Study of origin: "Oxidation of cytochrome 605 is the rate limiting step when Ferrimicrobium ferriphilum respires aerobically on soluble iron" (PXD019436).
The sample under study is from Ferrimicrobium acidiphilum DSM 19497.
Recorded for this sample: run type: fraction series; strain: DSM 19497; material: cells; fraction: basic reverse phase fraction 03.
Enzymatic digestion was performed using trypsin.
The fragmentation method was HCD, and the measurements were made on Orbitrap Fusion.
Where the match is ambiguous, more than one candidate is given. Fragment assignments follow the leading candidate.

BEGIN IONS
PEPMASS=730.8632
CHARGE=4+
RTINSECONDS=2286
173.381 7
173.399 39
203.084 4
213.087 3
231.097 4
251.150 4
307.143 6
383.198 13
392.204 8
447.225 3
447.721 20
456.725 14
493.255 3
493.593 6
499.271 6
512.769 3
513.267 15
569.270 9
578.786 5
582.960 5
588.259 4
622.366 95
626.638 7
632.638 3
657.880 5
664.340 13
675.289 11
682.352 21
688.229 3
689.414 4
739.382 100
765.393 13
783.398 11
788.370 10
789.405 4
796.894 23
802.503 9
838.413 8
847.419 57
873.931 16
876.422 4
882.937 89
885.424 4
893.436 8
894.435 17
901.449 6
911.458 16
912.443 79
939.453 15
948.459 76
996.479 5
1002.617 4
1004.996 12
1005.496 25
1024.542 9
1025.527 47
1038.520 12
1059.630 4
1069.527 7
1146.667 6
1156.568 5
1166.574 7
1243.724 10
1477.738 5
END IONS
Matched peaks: y2 +C[+57.0215]K 307.143; y5 +SGH 588.259; y6 +S 675.289; y7 +L 788.370; y8 +L 901.449; y9 +H 1038.520; y10 +Q 1166.574; y13 2+ +PTL 739.382; y13 3+ 493.255; y14 2+ +D 796.894; y15 2+ +T 847.419; y16 2+ +A 882.937; y17 2+ +M 948.459; y17 3+ 632.638; y18 2+ +I 1004.996; y19 2+ +Q[+0.9840] 1069.527; b2 +IH 251.150; b6 569.270; b7 +I 682.352; b8 +T 783.398; b8 2+ 392.204; b9 +Q[+0.9840] 912.443; b9 2+ 456.725; b10 +I 1025.527; b10 2+ 513.267; b11 +M 1156.568; b11 2+ 578.786; y15-H2O 2+ 838.413; y16-H2O 2+ 873.931; y17-H2O 2+ 939.453; y18-NH3 2+ 996.479; b7-H2O 664.340; b8-H2O 765.393; b8-H2O 2+ 383.198; b9-H2O 894.435; b9-H2O 2+ 447.721; internal MA 203.084; internal DP 213.087; internal TQ[+0.9840] 231.097; y13 3+ iso1 493.593; y18 2+ iso1 1005.496
Putative peptide: IHSSGSITQ[+0.9840]IMATDPTLQHLLSSGHC[+57.0215]K, very strong
PTMs: deamidation on Q9 and carbamidomethylation on C26
Precursor mass error: +0.6 ppm
Bond coverage: 17 of 26
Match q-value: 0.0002
Organism: Ferrimicrobium acidiphilum
Order not fixed by the main ion series: I1-H2, S3-S6, P15-L17, S23-H25, C26-K27